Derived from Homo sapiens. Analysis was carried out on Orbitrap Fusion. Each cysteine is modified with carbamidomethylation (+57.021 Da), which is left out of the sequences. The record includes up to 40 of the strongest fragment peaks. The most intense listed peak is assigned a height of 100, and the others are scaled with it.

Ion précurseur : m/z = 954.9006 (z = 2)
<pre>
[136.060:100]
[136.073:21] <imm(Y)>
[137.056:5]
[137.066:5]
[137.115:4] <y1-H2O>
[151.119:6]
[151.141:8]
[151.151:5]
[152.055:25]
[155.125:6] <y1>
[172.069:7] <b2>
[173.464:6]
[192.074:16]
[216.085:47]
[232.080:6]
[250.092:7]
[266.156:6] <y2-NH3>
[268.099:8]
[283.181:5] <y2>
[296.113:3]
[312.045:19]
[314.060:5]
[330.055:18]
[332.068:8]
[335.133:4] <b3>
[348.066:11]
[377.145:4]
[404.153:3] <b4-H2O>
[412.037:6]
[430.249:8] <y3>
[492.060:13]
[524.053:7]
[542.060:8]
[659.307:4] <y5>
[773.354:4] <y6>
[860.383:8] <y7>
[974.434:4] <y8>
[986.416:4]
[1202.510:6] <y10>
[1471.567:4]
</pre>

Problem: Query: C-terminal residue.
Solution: It is lysine (K).

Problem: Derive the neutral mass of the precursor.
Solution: Result 1907.787 Da; calc: (m/z − 1.00728) × 2.

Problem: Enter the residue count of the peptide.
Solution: Peptide length = 17 residues.

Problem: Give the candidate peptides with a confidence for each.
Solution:
* GNYSGNNNNNSNNDFQK[+8.0142] 99%

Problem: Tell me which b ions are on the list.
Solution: b2 and b3.

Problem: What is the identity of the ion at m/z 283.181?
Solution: What appears at m/z 283.181 is y2, namely the last 2 residues (QK), charge 1+.

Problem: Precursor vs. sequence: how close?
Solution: With a calculated m/z of 954.9010, the error comes to -0.4 ppm.

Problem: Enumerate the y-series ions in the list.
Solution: y1, y2, y3, y5, y6, y7, y8 and y10.